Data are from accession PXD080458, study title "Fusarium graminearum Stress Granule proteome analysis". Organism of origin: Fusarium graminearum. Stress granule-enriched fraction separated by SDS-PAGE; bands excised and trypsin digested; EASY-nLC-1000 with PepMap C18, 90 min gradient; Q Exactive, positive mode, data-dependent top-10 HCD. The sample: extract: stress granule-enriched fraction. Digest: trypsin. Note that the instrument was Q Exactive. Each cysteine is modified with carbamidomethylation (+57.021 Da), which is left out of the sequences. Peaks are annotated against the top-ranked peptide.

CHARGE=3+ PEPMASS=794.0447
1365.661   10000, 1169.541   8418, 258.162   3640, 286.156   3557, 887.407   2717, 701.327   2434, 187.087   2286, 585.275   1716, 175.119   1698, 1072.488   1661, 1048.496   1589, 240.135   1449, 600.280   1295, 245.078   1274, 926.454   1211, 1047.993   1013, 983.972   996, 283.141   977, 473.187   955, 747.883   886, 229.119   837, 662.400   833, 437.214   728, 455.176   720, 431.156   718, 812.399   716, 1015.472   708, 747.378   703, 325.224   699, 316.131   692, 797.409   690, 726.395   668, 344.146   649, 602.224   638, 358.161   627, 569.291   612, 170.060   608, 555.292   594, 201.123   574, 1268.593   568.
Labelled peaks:
* 175.119 = y1
* 201.123 = internal DL-CO
* 229.119 = internal DL
* 245.078 = internal ED
* 258.162 = a2
* 283.141 = internal PGQ
* 286.156 = b2
* 316.131 = internal WE
* 325.224 = internal KPV
* 344.146 = internal DLD
* 358.161 = internal EDL
* 431.156 = internal WED
* 437.214 = y3
* 473.187 = internal EDLD
* 585.275 = y9²⁺
* 600.280 = y4
* 701.327 = y5
* 887.407 = y6
* 1015.472 = b8
* 1047.993 = y17²⁺
* 1048.496 = y17²⁺ M+1
* 1072.488 = y8
* 1169.541 = y9
* 1365.661 = b12
Suggested sequence: VWEDLDEKPVPGQWTYFDR
Assignment confidence: 0.98
Other contenders: none close
Elemental formula: C111H154N26O33
Monoisotopic mass: 2379.1172 Da
Mass error: -2.1 ppm
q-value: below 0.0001
Protein: NADH-ubiquinone oxidoreductase 29.9 kDa subunit (FUG_LOCUS511940, A0A2H3H8F2)
Position in protein: 216-234
Observed mass: 2379.112 Da